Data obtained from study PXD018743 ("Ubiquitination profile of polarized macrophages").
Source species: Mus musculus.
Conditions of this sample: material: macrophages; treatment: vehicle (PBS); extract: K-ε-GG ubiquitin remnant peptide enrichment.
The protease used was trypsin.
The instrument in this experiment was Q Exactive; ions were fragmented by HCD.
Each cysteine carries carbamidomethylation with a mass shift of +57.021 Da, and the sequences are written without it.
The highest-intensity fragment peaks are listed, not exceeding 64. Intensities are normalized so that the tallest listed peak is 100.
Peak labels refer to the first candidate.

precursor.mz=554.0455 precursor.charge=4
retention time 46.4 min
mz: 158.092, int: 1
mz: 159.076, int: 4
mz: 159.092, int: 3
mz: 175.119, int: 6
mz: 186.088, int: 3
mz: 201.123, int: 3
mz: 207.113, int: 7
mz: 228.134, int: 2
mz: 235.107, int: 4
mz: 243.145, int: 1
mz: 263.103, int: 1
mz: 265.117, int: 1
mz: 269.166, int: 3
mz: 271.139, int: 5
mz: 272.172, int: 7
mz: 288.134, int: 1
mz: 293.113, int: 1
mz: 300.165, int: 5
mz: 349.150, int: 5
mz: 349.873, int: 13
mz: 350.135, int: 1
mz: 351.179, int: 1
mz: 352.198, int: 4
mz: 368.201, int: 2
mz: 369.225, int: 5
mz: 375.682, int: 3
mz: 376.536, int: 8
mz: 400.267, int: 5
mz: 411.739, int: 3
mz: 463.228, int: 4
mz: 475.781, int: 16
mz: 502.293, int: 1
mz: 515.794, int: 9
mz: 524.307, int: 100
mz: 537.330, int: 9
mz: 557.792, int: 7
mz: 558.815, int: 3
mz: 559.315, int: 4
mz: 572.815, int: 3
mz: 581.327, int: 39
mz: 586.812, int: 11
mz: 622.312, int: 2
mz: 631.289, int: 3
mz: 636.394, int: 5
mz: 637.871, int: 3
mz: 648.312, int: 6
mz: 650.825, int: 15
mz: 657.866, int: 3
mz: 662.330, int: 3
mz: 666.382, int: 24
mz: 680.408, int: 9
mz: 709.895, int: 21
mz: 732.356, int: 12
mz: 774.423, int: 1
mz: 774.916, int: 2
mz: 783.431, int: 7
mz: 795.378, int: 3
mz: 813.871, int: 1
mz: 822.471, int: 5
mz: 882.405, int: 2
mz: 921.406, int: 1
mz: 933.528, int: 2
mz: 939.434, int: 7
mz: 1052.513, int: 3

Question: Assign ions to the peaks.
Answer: 175.119 y1+, 272.172 y2+, 369.225 y3+, 680.408 y6+, 475.781 y9++, 524.307 y10++, 349.873 y10+++, 581.327 y11++, 637.871 y12++, 666.382 y13++, 709.895 y14++, 783.431 y15++, 300.165 b2+, 463.228 b3+, 648.312 b5+, 795.378 b6+, 882.405 b7+, 939.434 b8+, 1052.513 b9+, 158.092 y1-NH3+, 352.198 y3-NH3+, 933.528 y9-NH3+, 515.794 y10-NH3++, 572.815 y11-NH3++, 657.866 y13-NH3++, 774.423 y15-H2O++, 774.916 y15-NH3++, 631.289 b5-NH3+, 186.088 GQ internal, 207.113 FS-CO internal, 228.134 LN internal, 235.107 FS internal, 349.150 YGQ internal, 368.201 PGGR internal

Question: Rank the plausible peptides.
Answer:
1. GK[GG]YGQFSGLNPGGRPITPPR, probability 99%

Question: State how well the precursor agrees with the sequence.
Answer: The calculated value is m/z 554.0448, and the resulting error is +1.2 ppm.